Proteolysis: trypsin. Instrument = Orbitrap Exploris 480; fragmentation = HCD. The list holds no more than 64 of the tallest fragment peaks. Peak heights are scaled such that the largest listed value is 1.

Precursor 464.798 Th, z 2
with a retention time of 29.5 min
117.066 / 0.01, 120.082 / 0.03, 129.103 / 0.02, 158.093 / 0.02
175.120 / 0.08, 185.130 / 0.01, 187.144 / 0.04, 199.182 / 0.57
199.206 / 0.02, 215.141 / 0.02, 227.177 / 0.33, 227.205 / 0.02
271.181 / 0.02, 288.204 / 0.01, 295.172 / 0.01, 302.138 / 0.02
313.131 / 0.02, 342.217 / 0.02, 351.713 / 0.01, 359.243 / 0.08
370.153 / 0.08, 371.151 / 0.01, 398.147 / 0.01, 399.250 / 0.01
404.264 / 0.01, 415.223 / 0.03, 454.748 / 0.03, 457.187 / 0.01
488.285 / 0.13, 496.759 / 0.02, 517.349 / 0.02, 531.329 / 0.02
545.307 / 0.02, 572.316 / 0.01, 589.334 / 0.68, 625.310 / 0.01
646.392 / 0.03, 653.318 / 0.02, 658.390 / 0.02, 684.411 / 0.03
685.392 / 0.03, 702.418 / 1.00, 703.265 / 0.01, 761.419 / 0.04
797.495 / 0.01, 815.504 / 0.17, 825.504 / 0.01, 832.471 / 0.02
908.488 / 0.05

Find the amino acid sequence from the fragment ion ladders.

The neutral mass calculated from the precursor m/z 464.798 and charge 2+ is 927.581 Da.

In the y series, reading runs from the C-terminus and begins at water plus a proton (19.018):
y1 175.120: +156.102 = R
y2 288.204: +113.084 = L/I
y3 359.243: +71.039 = A
y4 488.285: +129.042 = E
y5 589.334: +101.049 = T
y6 702.418: +113.084 = L/I
y7 815.504: +113.086 = L/I
Step from the last y ion to MH+: 113.08 = L/I

Record: peptide LLITEALR, matched; mass 927.575 Da, calculated. Telling L from I takes more than these masses.

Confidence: secure
Fragment annotation: y1-NH3 158.09 | y1 175.12 | internal AL 185.13 | internal IT-CO 187.14 | a2 199.18 | internal IT 215.14 | b2 227.18 | y2-NH3 271.18 | y2 288.20 | y5++ 295.17 | internal TEA 302.14 | y3-NH3 342.22 | y6++ 351.71 | y3 359.24 | y7-H2O++ 399.25 | internal ITEA 415.22 | y4 488.29 | y5 589.33 | y6-H2O 684.41 | y6-NH3 685.39 | y6 702.42 | y7-H2O 797.50 | y7 815.50